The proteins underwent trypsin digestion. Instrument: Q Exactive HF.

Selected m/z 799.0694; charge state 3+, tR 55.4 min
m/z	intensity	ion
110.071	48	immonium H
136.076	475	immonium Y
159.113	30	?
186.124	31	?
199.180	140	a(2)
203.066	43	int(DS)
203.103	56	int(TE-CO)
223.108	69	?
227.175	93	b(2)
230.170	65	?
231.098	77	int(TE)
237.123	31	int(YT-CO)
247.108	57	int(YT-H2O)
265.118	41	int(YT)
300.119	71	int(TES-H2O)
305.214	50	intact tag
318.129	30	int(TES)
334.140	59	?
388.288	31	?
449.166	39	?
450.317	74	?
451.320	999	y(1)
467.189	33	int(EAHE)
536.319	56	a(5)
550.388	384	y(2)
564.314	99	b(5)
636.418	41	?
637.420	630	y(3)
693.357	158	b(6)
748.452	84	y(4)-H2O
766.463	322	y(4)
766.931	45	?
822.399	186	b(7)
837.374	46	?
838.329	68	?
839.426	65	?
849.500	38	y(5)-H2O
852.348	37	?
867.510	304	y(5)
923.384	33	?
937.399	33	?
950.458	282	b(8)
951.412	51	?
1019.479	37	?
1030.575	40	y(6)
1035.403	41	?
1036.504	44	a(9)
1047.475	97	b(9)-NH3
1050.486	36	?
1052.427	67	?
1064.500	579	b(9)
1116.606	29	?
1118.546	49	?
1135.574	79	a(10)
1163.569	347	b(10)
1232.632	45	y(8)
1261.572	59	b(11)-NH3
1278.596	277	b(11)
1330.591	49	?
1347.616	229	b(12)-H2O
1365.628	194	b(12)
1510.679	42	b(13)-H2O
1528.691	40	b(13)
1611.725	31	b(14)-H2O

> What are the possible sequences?
- LLEAHEEQNVDSYTESVK(tmtpro): confident

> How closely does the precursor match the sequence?
Computed m/z 799.0698, giving -0.5 ppm error.

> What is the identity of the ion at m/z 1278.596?
The peak at m/z 1278.596 comes from b(11), that is, the first 11 residues (LLEAHEEQNVD), charge 1+.

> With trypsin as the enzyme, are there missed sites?
Zero.

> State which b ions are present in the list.
b2, b5, b6, b7, b8, b9, b10, b11, b12 and b13.